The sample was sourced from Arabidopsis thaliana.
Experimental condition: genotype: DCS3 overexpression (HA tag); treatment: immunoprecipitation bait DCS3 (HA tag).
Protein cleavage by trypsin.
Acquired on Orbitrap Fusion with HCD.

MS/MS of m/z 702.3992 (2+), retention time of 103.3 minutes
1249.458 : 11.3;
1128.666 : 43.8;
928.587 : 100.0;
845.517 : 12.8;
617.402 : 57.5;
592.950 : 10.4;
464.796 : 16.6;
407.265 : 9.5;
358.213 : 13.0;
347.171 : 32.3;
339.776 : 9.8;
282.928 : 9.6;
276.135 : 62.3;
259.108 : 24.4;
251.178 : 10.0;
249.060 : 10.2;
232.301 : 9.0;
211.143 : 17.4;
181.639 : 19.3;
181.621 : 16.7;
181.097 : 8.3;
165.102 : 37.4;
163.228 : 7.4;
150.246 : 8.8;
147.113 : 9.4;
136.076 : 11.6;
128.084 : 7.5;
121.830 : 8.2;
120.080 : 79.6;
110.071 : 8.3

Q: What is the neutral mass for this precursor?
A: From (m/z − 1.00728) × 2 we get 1402.784 Da.

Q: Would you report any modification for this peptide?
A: No reportable modification.

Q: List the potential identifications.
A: FQAEPTLPIFLK
Match confidence: 99%

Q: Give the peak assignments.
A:
- y1, 147.113
- y3, 407.265
- y5, 617.402
- y8, 928.587
- y8^2, 464.796
- y10, 1128.666
- b2, 276.135
- b3, 347.171
- b2-NH3, 259.108
- internal LP, 211.143
- internal PIF, 358.213
- immonium F, 120.080

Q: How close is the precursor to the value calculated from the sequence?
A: Theoretical m/z 702.4003; mass error -1.6 ppm.